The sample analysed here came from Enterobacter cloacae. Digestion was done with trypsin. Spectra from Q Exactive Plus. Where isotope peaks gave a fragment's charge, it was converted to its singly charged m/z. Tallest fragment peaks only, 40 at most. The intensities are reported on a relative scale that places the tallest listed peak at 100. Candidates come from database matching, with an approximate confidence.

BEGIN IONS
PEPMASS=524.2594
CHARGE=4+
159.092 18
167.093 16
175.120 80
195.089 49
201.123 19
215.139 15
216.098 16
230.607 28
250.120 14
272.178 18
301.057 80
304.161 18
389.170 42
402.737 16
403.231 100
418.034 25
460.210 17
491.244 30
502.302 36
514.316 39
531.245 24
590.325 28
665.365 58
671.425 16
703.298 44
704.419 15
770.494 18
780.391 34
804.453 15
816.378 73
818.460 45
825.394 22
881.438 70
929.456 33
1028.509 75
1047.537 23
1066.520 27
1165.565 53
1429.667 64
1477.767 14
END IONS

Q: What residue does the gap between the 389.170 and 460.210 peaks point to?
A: Spacing 71.040 -> alanine (A), residue mass 71.037.

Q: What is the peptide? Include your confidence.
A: GHGHAAGDIIHFTDYVVER (very strong)

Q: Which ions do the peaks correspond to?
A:
- y1 +R, 175.120
- y2 +E, 304.161
- y3 +V, 403.231
- y4 +V, 502.302
- y5 +Y, 665.365
- y6 +D, 780.391
- y7 +T, 881.438
- y8 +F, 1028.509
- y9 +H, 1165.565
- b2 +GH, 195.089
- b4 +GH, 389.170
- b5 +A, 460.210
- b5++, 230.607
- b6 +A, 531.245
- b8 +GD, 703.298
- b9 +I, 816.378
- b10 +I, 929.456
- b11 +H, 1066.520
- b14 +FTD, 1429.667
- a2, 167.093